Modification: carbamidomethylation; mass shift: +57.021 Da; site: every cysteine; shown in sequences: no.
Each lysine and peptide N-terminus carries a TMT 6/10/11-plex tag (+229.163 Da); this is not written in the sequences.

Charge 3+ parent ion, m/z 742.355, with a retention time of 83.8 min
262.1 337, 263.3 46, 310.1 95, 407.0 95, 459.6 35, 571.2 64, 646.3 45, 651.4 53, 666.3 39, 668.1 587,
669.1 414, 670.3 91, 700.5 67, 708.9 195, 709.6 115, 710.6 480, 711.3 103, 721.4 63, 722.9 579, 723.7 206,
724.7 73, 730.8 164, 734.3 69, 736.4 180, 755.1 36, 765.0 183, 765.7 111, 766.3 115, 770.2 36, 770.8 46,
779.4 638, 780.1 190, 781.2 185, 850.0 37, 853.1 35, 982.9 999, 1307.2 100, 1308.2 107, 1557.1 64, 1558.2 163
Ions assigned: 262.1 y2 | 571.2 y5 | 668.1 y6 | 459.6 y8++ | 730.8 y13++ | 765.0 b5 | 1307.2 b10 | 722.9 b11++ | 779.4 b12++ | 982.9 b16++ | 770.2 b12-H2O++ | 736.4 precursor-H2O+++
Match: DFGSEPQMADHLPPPDSR (good)
PTMs: only the fixed ones
Molecular formula: C93[13C]4H146N25[15N]O32S
Calculated monoisotopic mass: 2224.0422 Da
Intensity explained: 54%
Protein: YLP motif-containing protein 1 (Ylpm1, Q9R0I7)
Position in protein: 720-737
Species: Mus musculus
Residues whose order the peaks leave open: D1-E5, P6-D10, P14-D16, S17-R18

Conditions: Species in the dataset: Homo sapiens and Mus musculus. The sample: material: hippocampus; tmt channels: Ubqln2 knockout and wild type littermates mixed; method: TMT10-plex SPS-MS3, Orbitrap Fusion; fraction: 7. Digested with trypsin. Note that fragmentation was by CID. Fragment masses are of low resolution, good to about 0.5 m/z.